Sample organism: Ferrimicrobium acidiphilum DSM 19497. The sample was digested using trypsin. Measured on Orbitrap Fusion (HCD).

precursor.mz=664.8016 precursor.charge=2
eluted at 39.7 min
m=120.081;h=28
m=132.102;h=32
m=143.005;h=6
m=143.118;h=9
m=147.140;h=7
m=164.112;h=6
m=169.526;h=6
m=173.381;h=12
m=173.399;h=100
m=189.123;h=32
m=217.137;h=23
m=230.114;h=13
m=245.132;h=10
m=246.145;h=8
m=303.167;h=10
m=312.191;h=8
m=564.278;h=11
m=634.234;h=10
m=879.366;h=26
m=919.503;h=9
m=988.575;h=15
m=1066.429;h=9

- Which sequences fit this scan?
  MIGDGGAYGGFGGGL
P(correct): 0.99
Close rivals: nothing close

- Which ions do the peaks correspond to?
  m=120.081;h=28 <immonium F>
m=132.102;h=32 <y1+>
m=143.005;h=6 <unknown>
m=143.118;h=9 <unknown>
m=147.140;h=7 <unknown>
m=164.112;h=6 <unknown>
m=169.526;h=6 <unknown>
m=173.381;h=12 <unknown>
m=173.399;h=100 <unknown>
m=189.123;h=32 <y2+>
m=217.137;h=23 <a2+>
m=230.114;h=13 <unknown>
m=245.132;h=10 <b2+>
m=246.145;h=8 <y3+>
m=303.167;h=10 <y4+>
m=312.191;h=8 <unknown>
m=564.278;h=11 <y7+>
m=634.234;h=10 <unknown>
m=879.366;h=26 <b10+>
m=919.503;h=9 <unknown>
m=988.575;h=15 <unknown>
m=1066.429;h=9 <unknown>

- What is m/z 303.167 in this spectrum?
  For m/z 303.167, the assignment is y4+: the last 4 residues (GGGL), charge 1+.

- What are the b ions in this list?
  b2 and b10.